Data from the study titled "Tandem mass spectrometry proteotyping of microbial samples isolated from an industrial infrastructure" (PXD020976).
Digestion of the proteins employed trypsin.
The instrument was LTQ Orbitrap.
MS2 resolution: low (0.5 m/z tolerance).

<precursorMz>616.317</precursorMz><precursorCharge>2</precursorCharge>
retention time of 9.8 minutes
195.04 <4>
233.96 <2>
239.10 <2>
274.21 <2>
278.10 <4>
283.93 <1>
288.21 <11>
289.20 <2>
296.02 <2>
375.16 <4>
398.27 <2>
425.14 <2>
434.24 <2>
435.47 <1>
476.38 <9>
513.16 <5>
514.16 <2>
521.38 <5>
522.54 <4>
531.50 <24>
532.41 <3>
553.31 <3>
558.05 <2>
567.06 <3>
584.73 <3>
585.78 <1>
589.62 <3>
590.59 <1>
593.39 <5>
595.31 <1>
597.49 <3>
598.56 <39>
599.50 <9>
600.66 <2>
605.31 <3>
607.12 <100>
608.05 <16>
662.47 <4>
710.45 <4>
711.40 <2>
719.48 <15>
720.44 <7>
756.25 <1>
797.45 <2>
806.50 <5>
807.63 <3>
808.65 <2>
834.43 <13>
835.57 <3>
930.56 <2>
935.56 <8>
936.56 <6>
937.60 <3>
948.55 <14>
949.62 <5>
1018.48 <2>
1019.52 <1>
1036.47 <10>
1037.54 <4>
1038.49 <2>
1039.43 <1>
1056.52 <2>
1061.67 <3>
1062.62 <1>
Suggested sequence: VALNDGGETTVR, 0.99
Chemical formula: C50H86N16O20
Calculated mass: 1230.6204 Da
Bond coverage: 9 of 11
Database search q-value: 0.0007
Protein: Dihydrolipoyl dehydrogenase (LEL_01428, A0A168KMB0)
Residues: 163-174
Neutral mass: 1230.619 Da
Explained peaks:
* 274.21 = y2
* 398.27 = b4
* 476.38 = y4
* 531.50 = y10 2+
* 553.31 = b6-NH3
* 567.06 = y11 2+
* 605.31 = y5
* 607.12 = precursor-H2O 2+
* 662.47 = y6
* 719.48 = y7
* 720.44 = y7 iso1
* 834.43 = y8
* 835.57 = y8 iso1
* 948.55 = y9
* 949.62 = y9 iso1
* 1061.67 = y10
* 1062.62 = y10 iso1